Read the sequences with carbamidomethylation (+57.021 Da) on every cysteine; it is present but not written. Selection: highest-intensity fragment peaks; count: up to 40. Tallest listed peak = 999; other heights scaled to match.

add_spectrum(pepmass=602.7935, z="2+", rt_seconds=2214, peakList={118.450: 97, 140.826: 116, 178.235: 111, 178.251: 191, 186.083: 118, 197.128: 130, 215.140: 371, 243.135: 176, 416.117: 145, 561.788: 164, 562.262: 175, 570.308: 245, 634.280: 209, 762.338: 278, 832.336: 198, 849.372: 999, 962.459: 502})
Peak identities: 634.280 (y5), 762.338 (y6 +Q), 849.372 (y7 +S), 962.459 (y8 +I), 243.135 (b2 +EI), 215.140 (a2)
Proposed peptides:
- EIISQNEESR | high
Modified residues: none
Formula: C48H81N15O21
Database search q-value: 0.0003
Protein: Inositol 1,4,5-trisphosphate receptor itr-1 (itr-1, Q9Y0A1)
Location: 2874-2883
Species: Caenorhabditis elegans
Residues whose order the peaks leave open: E1-I2, N6-R10

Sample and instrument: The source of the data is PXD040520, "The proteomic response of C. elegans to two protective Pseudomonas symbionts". Sampled organism(s): Caenorhabditis elegans. About 1,500 worms per replicate were lysed with SDS/guanidinium buffer, sonicated with glass beads, reduced, alkylated and digested by SP3. Label-free DDA HCD nanoLC-MS/MS used a 2 h gradient on a 50 cm C18 column with an Orbitrap Fusion Lumos. Sample details: material: whole body; genotype: wild type; treatment: Escherichia coli OP50 (control); time: 12 h post L4 (young adult); medium: peptone-free medium plates. The protease here was trypsin. Instrument and fragmentation method: Orbitrap Fusion Lumos, HCD.